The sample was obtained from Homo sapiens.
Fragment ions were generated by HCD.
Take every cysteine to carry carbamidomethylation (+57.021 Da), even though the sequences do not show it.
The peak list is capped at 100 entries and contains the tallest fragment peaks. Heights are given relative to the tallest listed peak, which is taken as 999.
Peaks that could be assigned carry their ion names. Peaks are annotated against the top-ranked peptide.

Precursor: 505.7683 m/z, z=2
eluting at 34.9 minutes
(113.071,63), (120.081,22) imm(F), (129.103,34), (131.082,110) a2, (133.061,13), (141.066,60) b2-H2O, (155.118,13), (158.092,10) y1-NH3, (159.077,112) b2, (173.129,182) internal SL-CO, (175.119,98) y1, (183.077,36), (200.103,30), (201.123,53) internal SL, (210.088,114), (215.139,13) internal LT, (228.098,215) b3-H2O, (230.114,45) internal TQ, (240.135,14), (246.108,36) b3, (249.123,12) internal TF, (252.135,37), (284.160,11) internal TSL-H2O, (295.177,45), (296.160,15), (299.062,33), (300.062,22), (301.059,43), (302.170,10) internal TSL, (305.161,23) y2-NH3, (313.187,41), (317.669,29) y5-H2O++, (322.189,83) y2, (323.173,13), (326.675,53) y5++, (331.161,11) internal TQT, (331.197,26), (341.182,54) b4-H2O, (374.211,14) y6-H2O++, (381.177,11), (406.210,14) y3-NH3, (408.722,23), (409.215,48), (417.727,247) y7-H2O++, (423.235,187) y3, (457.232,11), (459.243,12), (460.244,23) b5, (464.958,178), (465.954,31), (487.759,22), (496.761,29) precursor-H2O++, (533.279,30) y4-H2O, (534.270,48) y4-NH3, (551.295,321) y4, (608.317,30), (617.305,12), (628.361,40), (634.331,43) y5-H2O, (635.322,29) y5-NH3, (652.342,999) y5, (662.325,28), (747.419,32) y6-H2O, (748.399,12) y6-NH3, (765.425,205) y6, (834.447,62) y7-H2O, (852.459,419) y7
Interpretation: GTSLTQTFR
Match probability: 0.99
Formula: C43H71N13O15; Precursor mass error: +2.8 ppm; Intensity explained: 79%; Bonds covered: 7 of 8